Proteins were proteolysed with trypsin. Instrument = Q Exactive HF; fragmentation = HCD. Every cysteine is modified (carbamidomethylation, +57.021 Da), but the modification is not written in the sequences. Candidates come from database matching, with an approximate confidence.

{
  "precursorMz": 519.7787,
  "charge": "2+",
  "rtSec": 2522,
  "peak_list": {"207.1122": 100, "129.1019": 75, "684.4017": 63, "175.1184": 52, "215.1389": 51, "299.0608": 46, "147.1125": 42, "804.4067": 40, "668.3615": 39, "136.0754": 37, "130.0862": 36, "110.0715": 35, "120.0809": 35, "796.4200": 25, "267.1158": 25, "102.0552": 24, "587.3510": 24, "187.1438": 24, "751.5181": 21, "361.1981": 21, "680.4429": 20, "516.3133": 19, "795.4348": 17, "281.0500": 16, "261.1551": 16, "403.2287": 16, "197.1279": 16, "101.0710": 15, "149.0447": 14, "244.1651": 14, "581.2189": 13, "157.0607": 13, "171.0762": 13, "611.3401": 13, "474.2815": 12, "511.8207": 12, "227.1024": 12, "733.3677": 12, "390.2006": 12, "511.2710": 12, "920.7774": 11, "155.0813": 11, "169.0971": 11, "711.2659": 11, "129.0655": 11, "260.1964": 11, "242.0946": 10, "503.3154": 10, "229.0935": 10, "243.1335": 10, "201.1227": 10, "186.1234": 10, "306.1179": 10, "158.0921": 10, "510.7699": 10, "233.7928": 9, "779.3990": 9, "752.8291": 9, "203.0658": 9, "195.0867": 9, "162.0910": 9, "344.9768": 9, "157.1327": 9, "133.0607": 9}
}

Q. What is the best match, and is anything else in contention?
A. ELQGHIWR
Reliability: high

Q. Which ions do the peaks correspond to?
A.
immonium Q 101.0710
a1 102.0552
immonium H 110.0715
y1-NH3 158.0921
y1 175.1184
a2 215.1389
b2 243.1335
y2 361.1981
y6-NH3^2 390.2006
y3 474.2815
prec-H2O^2 510.7699
prec-H2O^2+i 511.2710
y4 611.3401
y5 668.3615
y6-NH3 779.3990
y6 796.4200

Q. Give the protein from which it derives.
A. Probable bifunctional methylthioribulose-1-phosphate dehydratase/enolase-phosphatase E1 (At5g53850, Q9FN41, Arabidopsis thaliana), residues 365 to 372; it is shared, with other genes numbering 3.

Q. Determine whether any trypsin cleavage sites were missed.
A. It has none.

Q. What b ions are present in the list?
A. b2.